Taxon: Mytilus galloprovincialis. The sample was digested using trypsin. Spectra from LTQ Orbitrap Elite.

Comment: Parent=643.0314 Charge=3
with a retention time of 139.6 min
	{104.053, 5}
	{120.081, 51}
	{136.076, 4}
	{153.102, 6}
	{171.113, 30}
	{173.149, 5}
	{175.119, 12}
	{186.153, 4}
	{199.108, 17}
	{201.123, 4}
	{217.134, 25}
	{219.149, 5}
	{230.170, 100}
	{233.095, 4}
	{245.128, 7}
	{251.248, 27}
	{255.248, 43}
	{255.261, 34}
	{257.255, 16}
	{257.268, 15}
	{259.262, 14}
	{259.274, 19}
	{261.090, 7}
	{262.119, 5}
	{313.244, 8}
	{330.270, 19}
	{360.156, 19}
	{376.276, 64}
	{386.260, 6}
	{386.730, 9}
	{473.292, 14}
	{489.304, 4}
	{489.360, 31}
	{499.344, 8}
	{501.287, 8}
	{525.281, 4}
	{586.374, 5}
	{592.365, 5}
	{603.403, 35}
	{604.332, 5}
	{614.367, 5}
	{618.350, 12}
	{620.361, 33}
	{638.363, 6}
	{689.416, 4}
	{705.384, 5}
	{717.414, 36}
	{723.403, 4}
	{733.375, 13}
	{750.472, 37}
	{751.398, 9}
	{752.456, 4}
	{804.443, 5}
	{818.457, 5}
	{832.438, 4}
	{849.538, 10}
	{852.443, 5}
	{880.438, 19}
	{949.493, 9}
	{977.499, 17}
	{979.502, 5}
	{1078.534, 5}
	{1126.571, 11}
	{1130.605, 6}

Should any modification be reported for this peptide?
Yes. Modification list: a TMT 6/10/11-plex tag on K5 and a TMT 6/10/11-plex tag on K12.

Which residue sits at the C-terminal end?
K (lysine).

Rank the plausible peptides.
1. TPFDK[TMT6plex]MEVFNIK[TMT6plex], 0.99

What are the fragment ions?
imm. M = 104.053, imm. F = 120.081, a2 = 171.113, b2 = 199.108, intact tag = 230.170, int PFD = 360.156, y1 = 376.276, y2 = 489.360, y3-NH3 = 586.374, y3 = 603.403, int DK[TMT6plex]M = 604.332, int K[TMT6plex]ME = 618.350, int FDK[TMT6plex] = 620.361, int PFDK[TMT6plex] = 717.414, int DK[TMT6plex]ME = 733.375, y4 = 750.472, int FDK[TMT6plex]M = 751.398, b5 = 818.457, y5 = 849.538, b6 = 949.493, int PFDK[TMT6plex]ME = 977.499

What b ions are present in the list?
b2, b5 and b6.